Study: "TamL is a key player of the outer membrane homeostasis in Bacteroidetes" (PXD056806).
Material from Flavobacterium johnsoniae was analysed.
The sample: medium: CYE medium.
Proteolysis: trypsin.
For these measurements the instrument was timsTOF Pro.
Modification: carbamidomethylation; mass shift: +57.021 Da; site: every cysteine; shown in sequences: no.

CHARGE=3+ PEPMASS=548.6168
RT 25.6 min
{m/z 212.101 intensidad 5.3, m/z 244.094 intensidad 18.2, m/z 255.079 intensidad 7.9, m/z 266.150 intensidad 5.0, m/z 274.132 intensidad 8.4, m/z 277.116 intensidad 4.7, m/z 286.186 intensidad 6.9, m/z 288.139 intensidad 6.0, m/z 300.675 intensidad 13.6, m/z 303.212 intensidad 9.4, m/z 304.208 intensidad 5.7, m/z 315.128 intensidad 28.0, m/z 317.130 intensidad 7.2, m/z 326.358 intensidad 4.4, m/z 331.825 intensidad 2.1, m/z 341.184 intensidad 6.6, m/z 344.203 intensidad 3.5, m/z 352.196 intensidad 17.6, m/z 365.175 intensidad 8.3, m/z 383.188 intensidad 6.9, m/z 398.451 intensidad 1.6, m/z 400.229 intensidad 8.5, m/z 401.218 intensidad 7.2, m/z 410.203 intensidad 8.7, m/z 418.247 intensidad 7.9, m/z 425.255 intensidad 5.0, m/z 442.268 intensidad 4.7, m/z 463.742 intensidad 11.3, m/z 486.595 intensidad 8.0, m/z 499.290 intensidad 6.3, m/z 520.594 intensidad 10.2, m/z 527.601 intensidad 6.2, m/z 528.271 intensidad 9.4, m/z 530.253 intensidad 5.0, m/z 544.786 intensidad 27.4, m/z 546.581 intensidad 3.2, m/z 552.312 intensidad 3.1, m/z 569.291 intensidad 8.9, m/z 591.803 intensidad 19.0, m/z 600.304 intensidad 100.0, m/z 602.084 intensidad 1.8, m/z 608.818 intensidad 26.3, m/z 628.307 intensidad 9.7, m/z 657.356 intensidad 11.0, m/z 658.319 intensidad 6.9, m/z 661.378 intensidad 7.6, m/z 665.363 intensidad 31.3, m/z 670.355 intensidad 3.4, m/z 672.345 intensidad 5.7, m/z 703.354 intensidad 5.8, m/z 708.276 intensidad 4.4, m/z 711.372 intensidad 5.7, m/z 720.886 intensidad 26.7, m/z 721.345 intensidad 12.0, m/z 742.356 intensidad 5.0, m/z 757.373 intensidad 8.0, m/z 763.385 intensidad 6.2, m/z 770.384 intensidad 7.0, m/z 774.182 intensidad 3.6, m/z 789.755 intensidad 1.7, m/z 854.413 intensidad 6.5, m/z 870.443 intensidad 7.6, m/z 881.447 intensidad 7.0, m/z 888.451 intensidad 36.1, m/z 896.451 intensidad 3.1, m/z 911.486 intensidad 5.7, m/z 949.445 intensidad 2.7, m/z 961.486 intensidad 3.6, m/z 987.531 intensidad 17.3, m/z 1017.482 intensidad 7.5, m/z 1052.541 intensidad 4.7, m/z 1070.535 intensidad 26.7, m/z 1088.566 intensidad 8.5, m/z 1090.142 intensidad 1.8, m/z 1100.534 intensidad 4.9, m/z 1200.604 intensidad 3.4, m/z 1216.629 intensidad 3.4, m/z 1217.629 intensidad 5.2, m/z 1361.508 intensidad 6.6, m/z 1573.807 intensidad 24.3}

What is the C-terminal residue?
K, lysine.

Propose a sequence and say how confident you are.
ADQIQTVNNIEDRK
How sure: very high, 99%
Competing matches: none in contention

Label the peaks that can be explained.
* 303.21 = y2
* 418.25 = y3
* 888.45 = y7
* 987.53 = y8
* 1088.57 = y9
* 544.79 = y9(2+)
* 1216.63 = y10
* 608.82 = y10(2+)
* 665.36 = y11(2+)
* 486.60 = y12(3+)
* 315.13 = b3
* 870.44 = b8
* 286.19 = y2-17
* 400.23 = y3-18
* 401.22 = y3-17
* 530.25 = y4-17
* 757.37 = y6-17
* 600.30 = y10-17(2+)
* 720.89 = y12-17(2+)
* 410.20 = b4-18
* 244.09 = int DQ
* 442.27 = int IQTV